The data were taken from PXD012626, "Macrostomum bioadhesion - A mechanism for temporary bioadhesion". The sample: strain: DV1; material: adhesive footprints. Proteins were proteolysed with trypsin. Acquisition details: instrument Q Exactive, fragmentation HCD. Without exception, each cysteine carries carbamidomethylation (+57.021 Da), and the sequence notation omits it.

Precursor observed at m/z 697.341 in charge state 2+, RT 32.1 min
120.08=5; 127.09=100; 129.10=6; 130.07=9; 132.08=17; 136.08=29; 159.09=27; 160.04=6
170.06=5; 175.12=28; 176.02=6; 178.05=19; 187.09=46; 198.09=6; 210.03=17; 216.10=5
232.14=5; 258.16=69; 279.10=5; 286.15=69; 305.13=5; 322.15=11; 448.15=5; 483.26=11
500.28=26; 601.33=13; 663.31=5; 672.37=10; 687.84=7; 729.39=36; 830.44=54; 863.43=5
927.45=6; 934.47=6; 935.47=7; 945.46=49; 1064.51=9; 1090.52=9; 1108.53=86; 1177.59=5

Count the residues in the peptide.
12 amino acid residues.

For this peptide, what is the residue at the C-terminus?
Arginine, R.

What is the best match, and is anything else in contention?
VWYDTGATPVER
Confidence: 99%

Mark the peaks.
{"Imm-Y": 136.08, "Imm-W": 159.09, "y1": 175.12, "a2": 258.16, "internal-YD": 279.10, "b2": 286.15, "y4-NH3": 483.26, "y4": 500.28, "y5": 601.33, "y6": 672.37, "y7": 729.39, "y8": 830.44, "y9-H2O": 927.45, "y9": 945.46, "b10": 1090.52, "y10": 1108.53}

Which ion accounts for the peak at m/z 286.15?
The m/z 286.15 peak is b2, meaning the first 2 residues (VW), charge 1+.